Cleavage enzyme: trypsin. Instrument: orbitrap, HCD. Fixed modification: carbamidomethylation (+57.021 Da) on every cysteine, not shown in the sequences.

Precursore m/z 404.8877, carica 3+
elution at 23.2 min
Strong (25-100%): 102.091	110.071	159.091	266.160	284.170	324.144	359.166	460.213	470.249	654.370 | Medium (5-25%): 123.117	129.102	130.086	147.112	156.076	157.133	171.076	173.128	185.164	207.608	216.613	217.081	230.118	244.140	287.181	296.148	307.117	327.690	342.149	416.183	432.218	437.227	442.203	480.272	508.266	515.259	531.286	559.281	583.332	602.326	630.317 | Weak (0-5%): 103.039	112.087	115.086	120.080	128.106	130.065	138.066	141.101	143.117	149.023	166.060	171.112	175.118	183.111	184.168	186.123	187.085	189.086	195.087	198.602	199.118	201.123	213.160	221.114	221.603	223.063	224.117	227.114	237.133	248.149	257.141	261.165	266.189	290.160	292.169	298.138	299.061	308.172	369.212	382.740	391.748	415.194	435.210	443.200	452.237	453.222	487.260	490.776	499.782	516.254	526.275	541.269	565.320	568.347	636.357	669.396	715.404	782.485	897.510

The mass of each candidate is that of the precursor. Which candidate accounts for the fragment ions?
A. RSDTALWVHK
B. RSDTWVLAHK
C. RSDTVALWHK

Choice C, RSDTVALWHK.

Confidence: 99%
Peak annotations: y1 = 147.112, y2 = 284.170, y3 = 470.249, y4 = 583.332, y4²⁺ = 292.169, y5 = 654.370, y5²⁺ = 327.690, b2 = 244.140, b3 = 359.166, b4 = 460.213, b5 = 559.281, b6 = 630.317, y1-H2O = 129.102, y1-NH3 = 130.086, y2-H2O = 266.160, y3-H2O = 452.237, y3-NH3 = 453.222, y4-H2O = 565.320, b2-NH3 = 227.114, b4-H2O = 442.203, b4-H2O²⁺ = 221.603, b5-H2O = 541.269, a4 = 432.218, a5 = 531.286, a6 = 602.326, int VA-CO = 143.117, int VA = 171.112, int TV-CO = 173.128, int TV-H2O = 183.111, int DT-CO = 189.086, int TV = 201.123, int DT = 217.081, int WH-CO = 296.148, int WH = 324.144, int LWH = 437.227, int ALWH = 508.266, Imm-H = 110.071, Imm-R-NH3 = 112.087, Imm-W = 159.091